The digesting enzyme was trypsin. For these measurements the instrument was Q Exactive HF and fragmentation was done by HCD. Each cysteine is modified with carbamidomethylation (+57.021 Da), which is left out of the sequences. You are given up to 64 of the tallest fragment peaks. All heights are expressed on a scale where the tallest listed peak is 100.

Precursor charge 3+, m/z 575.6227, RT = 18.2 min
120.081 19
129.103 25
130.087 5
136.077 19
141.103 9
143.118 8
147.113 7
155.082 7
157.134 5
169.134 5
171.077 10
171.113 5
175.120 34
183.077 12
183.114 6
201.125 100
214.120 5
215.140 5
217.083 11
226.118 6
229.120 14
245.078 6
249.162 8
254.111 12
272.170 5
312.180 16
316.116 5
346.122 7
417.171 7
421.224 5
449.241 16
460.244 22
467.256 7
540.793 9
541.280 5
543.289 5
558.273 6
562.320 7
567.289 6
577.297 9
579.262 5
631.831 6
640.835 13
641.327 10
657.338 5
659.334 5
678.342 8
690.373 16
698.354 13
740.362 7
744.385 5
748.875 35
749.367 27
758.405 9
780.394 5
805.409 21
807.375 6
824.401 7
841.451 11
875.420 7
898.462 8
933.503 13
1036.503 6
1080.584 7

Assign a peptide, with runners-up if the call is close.
DITDEAFKDQIHHR, 0.99

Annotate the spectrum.
175.120 -> y1, 312.180 -> y2, 449.241 -> y3, 562.320 -> y4, 690.373 -> y5, 805.409 -> y6, 933.503 -> y7, 467.256 -> y7²⁺, 1080.584 -> y8, 540.793 -> y8²⁺, 640.835 -> y10²⁺, 698.354 -> y11²⁺, 748.875 -> y12²⁺, 229.120 -> b2, 631.831 -> y10-H2O²⁺, 740.362 -> y12-NH3²⁺, 201.125 -> a2, 215.140 -> IT internal, 217.083 -> TD internal, 245.078 -> DE internal, 316.116 -> DEA internal, 120.081 -> F immonium

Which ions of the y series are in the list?
y1, y2, y3, y4, y5, y6, y7, y8, y10, y11 and y12.

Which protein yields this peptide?
Formimidoyltransferase-cyclodeaminase (FTCD, O95954), residues 504 to 517.